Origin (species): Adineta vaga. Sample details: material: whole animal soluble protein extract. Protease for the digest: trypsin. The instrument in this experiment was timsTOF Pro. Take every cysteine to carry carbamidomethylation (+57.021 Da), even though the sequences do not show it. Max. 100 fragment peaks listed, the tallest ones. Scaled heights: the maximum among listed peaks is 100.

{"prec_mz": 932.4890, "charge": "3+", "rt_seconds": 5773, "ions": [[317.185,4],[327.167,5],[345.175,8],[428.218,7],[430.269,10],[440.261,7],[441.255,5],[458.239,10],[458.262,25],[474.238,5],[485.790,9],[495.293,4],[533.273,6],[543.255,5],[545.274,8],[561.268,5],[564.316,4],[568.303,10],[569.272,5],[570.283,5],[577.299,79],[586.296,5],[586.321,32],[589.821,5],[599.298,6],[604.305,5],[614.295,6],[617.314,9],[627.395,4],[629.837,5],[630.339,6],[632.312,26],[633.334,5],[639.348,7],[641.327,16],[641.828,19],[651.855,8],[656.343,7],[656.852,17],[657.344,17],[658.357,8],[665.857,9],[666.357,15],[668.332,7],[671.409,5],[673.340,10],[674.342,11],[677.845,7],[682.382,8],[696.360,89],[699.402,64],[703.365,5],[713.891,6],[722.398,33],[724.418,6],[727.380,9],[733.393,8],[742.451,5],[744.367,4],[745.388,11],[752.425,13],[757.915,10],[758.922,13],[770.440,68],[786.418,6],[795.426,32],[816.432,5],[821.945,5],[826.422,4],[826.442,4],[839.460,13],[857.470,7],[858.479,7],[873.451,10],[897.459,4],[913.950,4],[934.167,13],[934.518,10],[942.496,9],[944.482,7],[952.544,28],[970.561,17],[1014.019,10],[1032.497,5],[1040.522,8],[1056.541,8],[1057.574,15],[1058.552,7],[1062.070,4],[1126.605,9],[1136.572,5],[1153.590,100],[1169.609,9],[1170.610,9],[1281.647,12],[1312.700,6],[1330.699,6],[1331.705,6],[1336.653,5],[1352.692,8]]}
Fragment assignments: y10 at 1153.590 | y6 at 696.360 | y10++ at 577.299 | b8 at 770.440 | b7 at 699.402 | y7 at 795.426 | b6 at 586.321 | b10-H2O at 952.544 | y11-H2O++ at 632.312 | b5 at 458.262 | y11++ 13C at 641.828 | b10 at 970.561 | y11++ at 641.327 | b11 at 1057.574 | b8-H2O at 752.425 | b9-H2O at 839.460 | y11 at 1281.647 | b6-H2O at 568.303 | internal-SWIA at 458.239 | a5 at 430.269 | y8 at 942.496 | y21++ at 1169.609 | b12-H2O at 1126.605 | y13++ at 733.393 | y12 at 1352.692 | b4 at 345.175 | y19-NH3++ at 1040.522 | y9 at 1056.541 | b7-NH3 at 682.382 | b9 13C at 858.479 | y12-NH3++ at 668.332 | b9 at 857.470 | b13 13C at 1331.705 | y5 at 599.298 | b13-H2O at 1312.700 | b13 at 1330.699 | b4-H2O at 327.167 | a7 at 671.409 | internal-ISSW at 474.238 | a8 at 742.451 | y10-NH3 at 1136.572 | a4 at 317.185 | y14++ at 826.422
Shortlist: {"SGSIIQLASISSWIAQPNFVPYSTTK": 0.99}
PTMs: none
Formula: C128H199N31O39
Monoisotopic mass: 2794.4541 Da
Precursor error: -3.2 ppm
Neutral mass: 2794.445 Da
Order not shown by the fragments: S1-I4, Y22-K26